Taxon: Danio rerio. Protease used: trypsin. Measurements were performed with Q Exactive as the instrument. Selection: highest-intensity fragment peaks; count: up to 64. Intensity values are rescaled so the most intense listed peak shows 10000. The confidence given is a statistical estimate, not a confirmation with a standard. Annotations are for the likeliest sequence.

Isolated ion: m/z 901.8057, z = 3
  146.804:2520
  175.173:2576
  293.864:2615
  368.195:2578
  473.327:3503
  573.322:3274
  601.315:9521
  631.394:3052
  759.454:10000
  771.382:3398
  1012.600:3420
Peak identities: 473.33 -> y2, 631.39 -> y4, 759.45 -> y6, 1012.60 -> y9, 601.32 -> b5, 771.38 -> b7, 573.32 -> a5
Top hit: (tmt)-GDAGAP(ox)GPAGATGAP(ox)GPQGPVGATGPK(tmt) (35%); or anything else (65%)